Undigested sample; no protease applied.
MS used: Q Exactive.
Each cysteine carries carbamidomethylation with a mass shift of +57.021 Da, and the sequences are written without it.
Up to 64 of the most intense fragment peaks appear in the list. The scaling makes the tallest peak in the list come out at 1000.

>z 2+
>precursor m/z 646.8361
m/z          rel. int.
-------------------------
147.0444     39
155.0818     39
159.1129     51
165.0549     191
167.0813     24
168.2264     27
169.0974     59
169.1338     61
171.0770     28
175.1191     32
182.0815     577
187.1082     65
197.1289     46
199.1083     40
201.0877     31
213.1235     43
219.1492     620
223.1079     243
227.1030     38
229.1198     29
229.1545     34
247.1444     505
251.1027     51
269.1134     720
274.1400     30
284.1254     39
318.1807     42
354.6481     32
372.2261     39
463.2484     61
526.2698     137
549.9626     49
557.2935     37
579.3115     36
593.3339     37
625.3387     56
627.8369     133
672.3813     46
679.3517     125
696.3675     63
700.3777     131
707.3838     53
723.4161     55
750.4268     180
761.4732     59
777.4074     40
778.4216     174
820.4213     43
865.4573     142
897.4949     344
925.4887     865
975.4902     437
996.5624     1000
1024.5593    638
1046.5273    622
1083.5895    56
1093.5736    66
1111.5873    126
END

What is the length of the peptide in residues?
The peptide has 12 residues.

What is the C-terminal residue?
Tyrosine, i.e. Y.

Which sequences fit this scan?
FVAPREPGAVSY, probability 0.99

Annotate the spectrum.
a10: 996.56
b9: 925.49
y2: 269.11
b10: 1024.56
y10: 1046.53
a2: 219.15
y1: 182.08
b2: 247.14
y9: 975.49
a9: 897.49
b6: 700.38
b11: 1111.59
b11-H2O: 1093.57
VS internal: 187.11
b9²⁺: 463.25
AP internal: 169.10
a11: 1083.59
VS-CO internal: 159.11
y2-H2O: 251.10
a6: 672.38
b3: 318.18
EP-CO internal: 199.11
EPG internal: 284.13
PG internal: 155.08
EP internal: 227.10

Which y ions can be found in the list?
y1, y2, y9 and y10.

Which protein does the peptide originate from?
Nicastrin (Ncstn, P57716, Mus musculus), residues 697 to 708.